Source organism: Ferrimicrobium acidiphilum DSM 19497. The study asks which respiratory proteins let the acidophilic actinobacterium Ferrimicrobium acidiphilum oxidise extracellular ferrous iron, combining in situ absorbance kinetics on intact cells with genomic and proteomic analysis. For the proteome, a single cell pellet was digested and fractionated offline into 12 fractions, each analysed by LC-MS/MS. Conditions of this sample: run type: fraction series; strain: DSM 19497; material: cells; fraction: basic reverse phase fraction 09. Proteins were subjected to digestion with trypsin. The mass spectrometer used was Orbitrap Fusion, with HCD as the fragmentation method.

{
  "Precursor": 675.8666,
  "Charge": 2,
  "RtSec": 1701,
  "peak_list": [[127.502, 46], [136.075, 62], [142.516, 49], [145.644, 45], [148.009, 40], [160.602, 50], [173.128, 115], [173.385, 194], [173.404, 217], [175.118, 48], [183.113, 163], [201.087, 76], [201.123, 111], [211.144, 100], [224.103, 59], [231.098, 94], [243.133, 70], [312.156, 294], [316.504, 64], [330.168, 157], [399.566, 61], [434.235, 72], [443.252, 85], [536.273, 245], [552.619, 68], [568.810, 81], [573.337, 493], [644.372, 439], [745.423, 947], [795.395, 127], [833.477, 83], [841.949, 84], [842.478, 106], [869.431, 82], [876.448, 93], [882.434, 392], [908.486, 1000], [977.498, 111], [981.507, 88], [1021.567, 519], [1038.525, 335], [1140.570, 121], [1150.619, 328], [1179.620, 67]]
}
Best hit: VTQ(deam)LYTAPTSIR
Conf.: very high, 99%
Close rivals: none
Mods: deamidation on Q3 | Elemental formula: C60H99N15O20 | Precursor error: -0.3 ppm | Share of listed intensity explained: 61% | Neutral mass: 1349.719 Da | Order not shown by the fragments: V1-T2, P8-I11
Assignments:
136.075 → Imm-Y
173.128 → a_2
175.118 → y_1
183.113 → b_2-H2O
201.123 → b_2
231.098 → int. TQ(deam)
243.133 → int. Q(deam)L
312.156 → b_3-H2O
330.168 → b_3
443.252 → b_4
573.337 → y_5
644.372 → y_6
745.423 → y_7
908.486 → y_8
1021.567 → y_9
1150.619 → y_10